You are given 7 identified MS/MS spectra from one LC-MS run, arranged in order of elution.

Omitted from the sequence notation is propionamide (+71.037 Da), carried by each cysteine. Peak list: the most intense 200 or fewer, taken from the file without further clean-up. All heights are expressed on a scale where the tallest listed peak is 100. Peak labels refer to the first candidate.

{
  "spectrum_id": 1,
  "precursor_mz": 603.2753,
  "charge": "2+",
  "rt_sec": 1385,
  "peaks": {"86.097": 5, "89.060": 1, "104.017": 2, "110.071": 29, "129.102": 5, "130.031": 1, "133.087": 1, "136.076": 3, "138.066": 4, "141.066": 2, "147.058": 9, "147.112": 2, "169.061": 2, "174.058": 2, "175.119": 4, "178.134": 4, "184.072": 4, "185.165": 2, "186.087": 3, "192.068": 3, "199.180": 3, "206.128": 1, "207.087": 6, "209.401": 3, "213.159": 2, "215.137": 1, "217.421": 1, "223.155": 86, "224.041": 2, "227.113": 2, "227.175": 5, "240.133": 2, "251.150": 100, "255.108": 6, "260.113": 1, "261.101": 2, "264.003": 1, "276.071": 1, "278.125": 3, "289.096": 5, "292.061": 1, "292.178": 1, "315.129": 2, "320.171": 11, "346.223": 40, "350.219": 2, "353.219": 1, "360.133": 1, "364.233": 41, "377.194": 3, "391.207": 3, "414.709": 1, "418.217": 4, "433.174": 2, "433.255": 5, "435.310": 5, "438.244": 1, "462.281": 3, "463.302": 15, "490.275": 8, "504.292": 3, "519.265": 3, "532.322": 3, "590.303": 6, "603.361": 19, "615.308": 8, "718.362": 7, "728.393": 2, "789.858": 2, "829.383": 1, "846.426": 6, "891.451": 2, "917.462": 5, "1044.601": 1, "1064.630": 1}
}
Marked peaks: y1 +R (175.119) | y3 +GW (418.217) | y4 +T (519.265) | y5 +A (590.303) | y6 +Q (718.362) | y7 +Q (846.426) | y8 +A (917.462) | b3 +GGC (289.096) | b4 +A (360.133) | y7-H2O²⁺ (414.709) | a3 (261.101)
Proposed peptides:
1. GGCAQQATGWR	90%
PTMs: only the fixed ones | Explained intensity: 8% | Backbone bonds with an ion: 7 of 10 | Species: Mus musculus
Apparently also in the isolation window: ANEYLPNQEK/2 at m/z 603.29, with y1 (147.112) | b2 (186.087) | b3 (315.129) | y5 (615.308) | y6 (728.393) | y7 (891.451)

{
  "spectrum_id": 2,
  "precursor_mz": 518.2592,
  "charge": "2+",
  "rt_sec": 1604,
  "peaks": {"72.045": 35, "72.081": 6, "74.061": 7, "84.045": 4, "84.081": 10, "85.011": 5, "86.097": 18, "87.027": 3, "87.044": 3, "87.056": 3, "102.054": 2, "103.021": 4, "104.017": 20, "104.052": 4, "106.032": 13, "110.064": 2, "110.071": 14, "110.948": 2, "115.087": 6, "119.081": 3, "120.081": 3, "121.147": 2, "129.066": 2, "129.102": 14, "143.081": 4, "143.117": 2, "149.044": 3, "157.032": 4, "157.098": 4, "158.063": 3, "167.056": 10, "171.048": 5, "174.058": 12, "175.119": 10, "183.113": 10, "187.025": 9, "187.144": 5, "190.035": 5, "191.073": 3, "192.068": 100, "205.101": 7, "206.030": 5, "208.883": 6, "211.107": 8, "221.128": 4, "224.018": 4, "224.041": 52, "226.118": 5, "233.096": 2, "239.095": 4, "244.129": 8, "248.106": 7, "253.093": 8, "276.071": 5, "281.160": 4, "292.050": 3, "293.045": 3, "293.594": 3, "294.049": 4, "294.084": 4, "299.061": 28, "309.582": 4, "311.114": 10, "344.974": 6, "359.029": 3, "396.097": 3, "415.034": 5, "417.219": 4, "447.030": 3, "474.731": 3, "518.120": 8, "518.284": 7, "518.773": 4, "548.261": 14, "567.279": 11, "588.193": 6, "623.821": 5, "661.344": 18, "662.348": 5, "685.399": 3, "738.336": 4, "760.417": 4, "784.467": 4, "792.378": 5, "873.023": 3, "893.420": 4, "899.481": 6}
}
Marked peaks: y1 +R (175.119) | y3 +QN (417.219) | y4 +M (548.261) | y5 +L (661.344) | y6 +M (792.378) | b2 +AA (143.081) | b3 +T (244.129) | b3-H2O (226.118) | a2 (115.087) | imm(T) (74.061) | imm(Q-NH3) (84.045) | imm(L/I) (86.097) | imm(N) (87.056) | imm(M) (104.052) | y5 iso1 (662.348)
Proposed peptides:
1. AATMLMQNR	90%
PTMs: none | Explained intensity: 16% | Backbone bonds with an ion: 6 of 8 | Species: Mus musculus

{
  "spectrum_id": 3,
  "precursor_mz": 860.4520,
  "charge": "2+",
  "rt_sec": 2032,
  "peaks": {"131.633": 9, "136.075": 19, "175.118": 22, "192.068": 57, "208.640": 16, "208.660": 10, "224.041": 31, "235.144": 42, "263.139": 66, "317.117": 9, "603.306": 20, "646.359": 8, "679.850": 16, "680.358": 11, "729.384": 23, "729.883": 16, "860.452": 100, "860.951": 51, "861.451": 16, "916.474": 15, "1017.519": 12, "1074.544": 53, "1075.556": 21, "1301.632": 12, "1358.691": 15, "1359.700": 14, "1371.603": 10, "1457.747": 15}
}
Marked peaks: y1 +R (175.118) | y5 (603.306) | y9 (916.474) | y10 +T (1017.519) | y11 +G (1074.544) | y14 +GNL (1358.691) | y14²⁺ (679.850) | y15 +V (1457.747) | y15²⁺ (729.384) | b2 +VY (263.139) | b6 (646.359) | a2 (235.144) | prec²⁺ (860.452) | imm(Y) (136.075) | y14²⁺ iso1 (680.358) | y15²⁺ iso1 (729.883) | prec²⁺ iso1 (860.951) | prec²⁺ iso2 (861.451) | y11 iso1 (1075.556) | y14 iso1 (1359.700)
Proposed peptides:
1. VYVGNLGTGAGKGELER	90%
PTMs: none | Explained intensity: 78% | Backbone bonds with an ion: 7 of 16 | Species: Mus musculus

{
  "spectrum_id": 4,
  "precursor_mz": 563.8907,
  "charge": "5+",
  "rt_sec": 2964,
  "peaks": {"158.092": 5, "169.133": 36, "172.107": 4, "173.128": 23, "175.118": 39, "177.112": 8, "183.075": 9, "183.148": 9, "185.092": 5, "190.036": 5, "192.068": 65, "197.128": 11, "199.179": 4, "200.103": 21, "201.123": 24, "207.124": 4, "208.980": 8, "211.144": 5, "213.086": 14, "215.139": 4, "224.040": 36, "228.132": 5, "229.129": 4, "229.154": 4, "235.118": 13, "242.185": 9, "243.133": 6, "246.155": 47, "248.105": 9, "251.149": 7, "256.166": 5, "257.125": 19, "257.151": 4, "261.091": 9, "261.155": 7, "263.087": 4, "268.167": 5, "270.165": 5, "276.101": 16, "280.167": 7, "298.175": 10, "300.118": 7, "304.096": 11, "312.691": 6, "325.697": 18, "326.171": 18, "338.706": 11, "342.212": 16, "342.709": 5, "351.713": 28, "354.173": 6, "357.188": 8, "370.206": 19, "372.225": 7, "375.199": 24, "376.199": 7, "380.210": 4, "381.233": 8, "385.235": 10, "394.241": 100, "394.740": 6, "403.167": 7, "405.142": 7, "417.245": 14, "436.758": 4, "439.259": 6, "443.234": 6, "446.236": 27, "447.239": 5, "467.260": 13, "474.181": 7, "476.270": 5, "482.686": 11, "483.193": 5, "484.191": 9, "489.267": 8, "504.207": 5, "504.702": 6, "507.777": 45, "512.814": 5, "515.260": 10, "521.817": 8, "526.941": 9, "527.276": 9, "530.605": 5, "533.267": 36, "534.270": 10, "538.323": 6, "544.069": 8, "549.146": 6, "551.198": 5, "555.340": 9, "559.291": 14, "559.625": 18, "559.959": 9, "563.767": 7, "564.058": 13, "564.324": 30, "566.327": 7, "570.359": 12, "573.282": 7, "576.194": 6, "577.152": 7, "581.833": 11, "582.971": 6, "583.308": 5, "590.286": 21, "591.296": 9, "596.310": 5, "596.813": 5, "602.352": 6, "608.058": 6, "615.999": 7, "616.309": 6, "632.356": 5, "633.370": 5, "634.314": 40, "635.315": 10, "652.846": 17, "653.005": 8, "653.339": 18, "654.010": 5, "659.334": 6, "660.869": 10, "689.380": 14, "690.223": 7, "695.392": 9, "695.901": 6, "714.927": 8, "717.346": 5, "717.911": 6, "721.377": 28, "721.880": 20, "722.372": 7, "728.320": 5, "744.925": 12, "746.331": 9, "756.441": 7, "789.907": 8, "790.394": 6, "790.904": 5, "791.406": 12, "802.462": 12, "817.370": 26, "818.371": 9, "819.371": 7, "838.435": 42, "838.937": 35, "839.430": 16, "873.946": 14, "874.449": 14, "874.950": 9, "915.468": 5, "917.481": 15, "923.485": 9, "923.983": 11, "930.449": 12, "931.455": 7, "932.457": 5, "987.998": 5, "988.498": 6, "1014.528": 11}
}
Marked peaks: y1 +R (175.118) | y3 +LE (417.245) | y9²⁺ (596.310) | y10²⁺ +L (652.846) | y11²⁺ +H (721.377) | y12²⁺ +H (789.907) | y12³⁺ (526.941) | y13²⁺ +P (838.435) | y13³⁺ (559.291) | y14²⁺ +A (873.946) | y14³⁺ (582.971) | y15²⁺ +V (923.485) | y15³⁺ (615.999) | y16²⁺ +E (987.998) | y23³⁺ (915.468) | b2 +AQ (200.103) | b3 +G (257.125) | b4 +L (370.206) | b5 +P (467.260) | b6 +V (566.327) | y1-NH3 (158.092) | b2-NH3 (183.075) | a2 (172.107) | a3 (229.129) | a4 (342.212) | y12³⁺ iso1 (527.276) | y13³⁺ iso1 (559.625) | y13³⁺ iso2 (559.959) | y14³⁺ iso1 (583.308) | y9²⁺ iso1 (596.813) | y11²⁺ iso1 (721.880) | y13²⁺ iso1 (838.937) | y14²⁺ iso1 (874.449) | y14²⁺ iso2 (874.950) | y15²⁺ iso1 (923.983) | y16²⁺ iso1 (988.498)
Proposed peptides:
1. AQGLPVTCEVAPHHLFLNREDLER	99%
PTMs: only the fixed ones | Explained intensity: 24% | Backbone bonds with an ion: 16 of 23 | Species: Mus musculus

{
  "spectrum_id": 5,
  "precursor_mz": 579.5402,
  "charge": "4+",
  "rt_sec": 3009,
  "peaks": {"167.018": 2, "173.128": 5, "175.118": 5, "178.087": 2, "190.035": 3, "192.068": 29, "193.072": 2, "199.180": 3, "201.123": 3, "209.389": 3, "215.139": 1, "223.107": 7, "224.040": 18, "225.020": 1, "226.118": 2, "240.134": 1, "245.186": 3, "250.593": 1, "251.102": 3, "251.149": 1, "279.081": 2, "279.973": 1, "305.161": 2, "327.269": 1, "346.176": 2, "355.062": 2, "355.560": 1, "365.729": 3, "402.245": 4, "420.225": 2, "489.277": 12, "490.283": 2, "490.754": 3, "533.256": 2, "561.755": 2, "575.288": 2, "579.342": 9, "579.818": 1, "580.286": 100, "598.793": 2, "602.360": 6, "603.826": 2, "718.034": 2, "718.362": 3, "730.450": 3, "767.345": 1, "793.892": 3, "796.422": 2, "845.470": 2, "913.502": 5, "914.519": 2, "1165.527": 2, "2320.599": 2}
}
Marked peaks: y1 +R (175.118) | y4 +GAV (402.245) | y5 +S (489.277) | y6 +L (602.360) | y7 +K (730.450) | y7²⁺ (365.729) | y11²⁺ (603.826) | y15²⁺ (793.892) | y16³⁺ +H (575.288) | y20³⁺ (718.034) | b2 +YS (251.102) | b3-H2O (346.176) | a2 (223.107) | y5 iso1 (490.283) | y20³⁺ iso1 (718.362)
Proposed peptides:
1. YSLLDHGEGHFDVDKLSGAVR	99%
PTMs: none | Explained intensity: 20% | Backbone bonds with an ion: 10 of 20 | Species: Mus musculus

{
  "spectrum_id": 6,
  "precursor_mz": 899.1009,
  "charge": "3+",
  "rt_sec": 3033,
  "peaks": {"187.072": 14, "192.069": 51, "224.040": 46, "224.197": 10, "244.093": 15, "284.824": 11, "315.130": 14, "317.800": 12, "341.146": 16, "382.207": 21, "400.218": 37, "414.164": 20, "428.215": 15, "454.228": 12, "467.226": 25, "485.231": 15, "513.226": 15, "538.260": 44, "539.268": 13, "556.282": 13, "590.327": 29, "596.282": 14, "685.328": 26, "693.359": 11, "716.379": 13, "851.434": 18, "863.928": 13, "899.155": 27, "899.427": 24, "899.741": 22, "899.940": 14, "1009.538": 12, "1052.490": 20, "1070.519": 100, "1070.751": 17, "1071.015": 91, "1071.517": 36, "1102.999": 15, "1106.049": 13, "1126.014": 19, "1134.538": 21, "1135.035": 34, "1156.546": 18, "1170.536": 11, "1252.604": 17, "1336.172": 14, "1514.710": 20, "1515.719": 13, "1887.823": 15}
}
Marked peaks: y5 (590.327) | y14 (1514.710) | y16²⁺ +VI (863.928) | y20²⁺ (1070.519) | y21²⁺ +A (1106.049) | y22²⁺ +G (1134.538) | b4 (315.130) | b5 +L (428.215) | b6 +G (485.231) | b7 +A (556.282) | y22-NH3²⁺ (1126.014) | b6-H2O (467.226) | b7-H2O (538.260) | b26-NH3²⁺ (1252.604) | a5 (400.218) | int(GE) (187.072) | int(GEG) (244.093) | int(PSND) (414.164) | y20²⁺ iso1 (1071.015) | y20²⁺ iso2 (1071.517) | y22²⁺ iso1 (1135.035) | y14 iso1 (1515.719)
Proposed peptides:
1. AGEGLGAPSNDVISGVDHNSLDSNLTR	90%
PTMs: none | Explained intensity: 55% | Backbone bonds with an ion: 7 of 26 | Species: Mus musculus

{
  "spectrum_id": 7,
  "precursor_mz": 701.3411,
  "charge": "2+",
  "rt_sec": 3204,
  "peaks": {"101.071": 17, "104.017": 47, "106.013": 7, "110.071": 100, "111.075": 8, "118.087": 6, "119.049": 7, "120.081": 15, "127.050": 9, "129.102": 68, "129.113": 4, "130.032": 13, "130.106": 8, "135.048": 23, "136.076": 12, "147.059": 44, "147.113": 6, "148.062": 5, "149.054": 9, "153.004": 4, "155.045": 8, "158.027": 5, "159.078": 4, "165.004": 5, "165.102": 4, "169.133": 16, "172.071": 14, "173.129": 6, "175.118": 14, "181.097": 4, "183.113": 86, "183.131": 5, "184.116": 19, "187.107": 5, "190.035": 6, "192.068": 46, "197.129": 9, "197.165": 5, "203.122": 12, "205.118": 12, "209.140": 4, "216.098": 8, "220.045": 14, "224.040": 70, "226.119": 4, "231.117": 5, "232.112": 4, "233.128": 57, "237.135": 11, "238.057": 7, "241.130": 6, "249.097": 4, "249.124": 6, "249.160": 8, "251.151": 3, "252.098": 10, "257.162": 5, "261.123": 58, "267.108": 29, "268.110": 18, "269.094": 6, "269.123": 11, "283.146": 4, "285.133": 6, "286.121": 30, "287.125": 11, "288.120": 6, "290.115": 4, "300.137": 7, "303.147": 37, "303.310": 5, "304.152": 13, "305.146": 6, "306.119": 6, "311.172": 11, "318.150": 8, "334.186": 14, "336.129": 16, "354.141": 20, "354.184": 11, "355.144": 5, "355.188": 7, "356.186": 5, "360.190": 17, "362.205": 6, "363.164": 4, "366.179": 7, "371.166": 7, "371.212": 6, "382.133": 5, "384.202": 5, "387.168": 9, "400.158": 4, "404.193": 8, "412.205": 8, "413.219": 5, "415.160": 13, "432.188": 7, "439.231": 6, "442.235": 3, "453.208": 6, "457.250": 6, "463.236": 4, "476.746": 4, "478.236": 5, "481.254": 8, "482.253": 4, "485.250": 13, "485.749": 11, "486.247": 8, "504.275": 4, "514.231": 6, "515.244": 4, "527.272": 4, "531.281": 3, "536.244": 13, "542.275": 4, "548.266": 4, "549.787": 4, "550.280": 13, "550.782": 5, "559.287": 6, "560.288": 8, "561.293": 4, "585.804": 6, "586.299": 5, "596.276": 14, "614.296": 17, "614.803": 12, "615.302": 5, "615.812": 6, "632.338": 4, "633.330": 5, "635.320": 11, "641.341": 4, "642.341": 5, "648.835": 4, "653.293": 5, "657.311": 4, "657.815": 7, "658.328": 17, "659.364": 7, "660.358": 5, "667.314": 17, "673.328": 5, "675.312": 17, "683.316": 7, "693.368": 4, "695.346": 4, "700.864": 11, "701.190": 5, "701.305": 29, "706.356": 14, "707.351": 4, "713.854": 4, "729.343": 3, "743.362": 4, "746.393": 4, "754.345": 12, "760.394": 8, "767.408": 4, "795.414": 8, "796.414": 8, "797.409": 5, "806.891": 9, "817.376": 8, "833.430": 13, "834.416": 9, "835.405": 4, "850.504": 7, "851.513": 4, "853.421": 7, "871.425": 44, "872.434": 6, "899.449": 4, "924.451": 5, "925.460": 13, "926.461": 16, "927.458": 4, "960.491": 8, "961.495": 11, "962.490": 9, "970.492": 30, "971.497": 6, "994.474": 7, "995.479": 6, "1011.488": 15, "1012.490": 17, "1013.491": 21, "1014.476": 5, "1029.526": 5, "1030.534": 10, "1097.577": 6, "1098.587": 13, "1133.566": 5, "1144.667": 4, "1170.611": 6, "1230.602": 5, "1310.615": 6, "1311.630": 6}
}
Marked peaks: y1 +K (147.113) | y6 (706.356) | y7 +F (853.421) | y9 +SA (1011.488) | b4 (478.236) | b8 (924.451) | y1-H2O (129.102) | y7-H2O (835.405) | y9-NH3 (994.474) | imm(F) (120.081) | y1-H2O iso1 (130.106) | y9-NH3 iso1 (995.479) | y9 iso1 (1012.490)
Proposed peptides:
1. FDKSAFDIAMEK	90%
PTMs: none | Explained intensity: 8% | Backbone bonds with an ion: 6 of 11 | Species: Mus musculus

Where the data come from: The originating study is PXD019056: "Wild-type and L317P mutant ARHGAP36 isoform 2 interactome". The sample is from Mus musculus. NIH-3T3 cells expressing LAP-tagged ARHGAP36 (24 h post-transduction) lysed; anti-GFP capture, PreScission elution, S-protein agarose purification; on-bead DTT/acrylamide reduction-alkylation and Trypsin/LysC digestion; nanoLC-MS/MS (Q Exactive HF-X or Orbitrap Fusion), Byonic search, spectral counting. Sample details: strain: NIH-3T3; material: fibroblast cells; treatment: retroviral transduction of ARHGAP36-LAP; time: 24 hours after transduction; medium: DMEM with 10% calf serum; extract: LAP tandem affinity purification (anti-GFP and S-protein beads), on-bead digest. Peptides were generated by digestion with trypsin.